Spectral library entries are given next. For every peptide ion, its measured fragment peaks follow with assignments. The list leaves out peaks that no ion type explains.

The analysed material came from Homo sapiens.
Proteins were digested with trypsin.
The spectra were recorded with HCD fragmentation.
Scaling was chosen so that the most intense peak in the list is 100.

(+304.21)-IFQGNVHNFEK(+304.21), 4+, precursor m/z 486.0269
110.071(51) [imm H]
120.080(100) [imm F]
172.071(3) [int. GN]
237.134(2) [int. VH]
252.109(6) [int. HN]
276.134(2) [int. FQ]
305.215(15) [whole tag]
351.177(2) [int. NVH]
390.304(19) [a1]
408.198(3) [int. GNVH]
418.299(60) [b1]
451.321(16) [y1]
489.770(8) [y5^2]
537.371(2) [a2]
562.352(2) [y2-H2O]
565.367(17) [b2]
580.363(9) [y2]
624.835(4) [y8^2]
680.352(6) [y9-NH3^2]
727.431(11) [y3]
824.450(2) [y4-NH3]
841.473(13) [y4]
978.531(3) [y5]
Est. probability: 0.99

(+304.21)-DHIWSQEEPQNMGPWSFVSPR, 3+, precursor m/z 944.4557
159.091(40) [imm W]
175.119(10) [y1]
216.097(12) [int. SQ]
226.118(26) [int. PQ]
255.145(9) [y2-NH3]
272.171(22) [y2]
279.154(19) [b2^2]
335.696(17) [b3^2]
340.161(27) [int. PQN]
359.203(24) [y3]
420.242(35) [b1]
428.735(16) [b4^2]
458.272(10) [y4]
463.246(11) [b5-H2O^2]
472.252(18) [b5^2]
527.275(12) [b6-H2O^2]
529.306(14) [a2]
536.280(12) [b6^2]
557.300(100) [b2]
600.801(19) [b7^2]
605.339(16) [y5]
642.389(25) [a3]
665.323(14) [b8^2]
670.384(80) [b3]
692.371(23) [y6]
828.469(8) [a4]
856.463(30) [b4]
975.502(34) [y8]
1032.523(65) [y9]
1163.563(21) [y10]
1164.566(23) [y10 iso1]
1200.594(13) [b7]
1277.606(25) [y11]
1278.608(28) [y11 iso1]
1329.637(17) [b8]
1330.640(19) [b8 iso1]
1502.716(38) [y13]
1503.719(57) [y13 iso1]
Est. probability: 0.99

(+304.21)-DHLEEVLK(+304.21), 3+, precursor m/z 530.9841
110.071(42) [imm H]
215.139(4) [int. LE-CO]
241.082(5) [int. EE-H2O]
243.134(8) [int. LE]
259.092(9) [int. EE]
279.154(62) [b2^2]
305.216(12) [whole tag]
335.697(22) [b3^2]
372.176(5) [int. LEE]
391.213(3) [b4-H2O^2]
400.218(54) [b4^2]
420.242(50) [b1]
451.321(59) [y1]
455.734(5) [b5-H2O^2]
464.739(51) [b5^2]
529.307(17) [a2]
539.292(4) [b2-H2O]
557.301(100) [b2]
564.405(60) [y2]
642.392(4) [a3]
663.473(15) [y3]
670.385(9) [b3]
792.516(11) [y4]
799.427(7) [b4]
921.559(8) [y5]
928.470(7) [b5]
Est. probability: 0.99

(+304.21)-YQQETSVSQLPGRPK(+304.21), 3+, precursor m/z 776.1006
136.075(25) [imm Y]
305.214(56) [whole tag]
429.777(17) [y5^2]
440.283(35) [a1]
451.320(31) [y1]
468.278(64) [b1]
548.375(58) [y2]
596.337(52) [b2]
724.396(31) [b3]
841.517(35) [y5-NH3]
853.436(20) [b4]
858.551(100) [y5]
971.629(23) [y6]
1041.516(17) [b6]
1186.724(43) [y8]
1187.723(54) [y8 iso1]
1285.784(17) [y9]
1286.793(17) [y9 iso1]
1372.820(30) [y10]
1473.871(24) [y11]
1474.878(31) [y11 iso1]
Est. probability: 0.90